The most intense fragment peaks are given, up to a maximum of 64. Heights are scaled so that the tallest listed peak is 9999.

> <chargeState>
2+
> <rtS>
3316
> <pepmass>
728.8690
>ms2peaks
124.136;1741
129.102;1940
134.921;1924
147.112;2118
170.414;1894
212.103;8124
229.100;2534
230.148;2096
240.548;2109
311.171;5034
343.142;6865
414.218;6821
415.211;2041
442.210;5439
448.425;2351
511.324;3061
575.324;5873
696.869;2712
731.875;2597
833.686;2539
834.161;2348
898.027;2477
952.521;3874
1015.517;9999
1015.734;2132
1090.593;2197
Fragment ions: 1015.517 is y9+ | 343.142 is b3+ | 414.218 is a4+ | 575.324 is y5+ | 442.210 is b4+ | 311.171 is int PNV | 511.324 is y5-CH4SO+ | 696.869 is parent-CH4SO++ | 229.100 is b2+ | 147.112 is y1+ | 230.148 is y2-CH4SO+ | 129.102 is y1-H2O+
Putative IDs: {"MPNVPNTQPAIM[+15.9949]K": "65%", "MPNVPNTQP[+15.9949]AIMK": "20%"}
Localization is not certain.
Protein's organism: Mus musculus | Observed mass: 1455.723 Da

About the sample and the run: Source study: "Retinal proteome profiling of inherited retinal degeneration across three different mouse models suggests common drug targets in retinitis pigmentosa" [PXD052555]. The origin of the sample is Mus musculus. Sample details: material: retina; genotype: wild type; health: healthy; time: postnatal day 38; setting: dark rearing to postnatal day 28, then cyclic light rearing for 9 days; sex: male. The enzyme used for digestion was trypsin. The peptide ions were fragmented by HCD; the mass spectrometer was Q Exactive.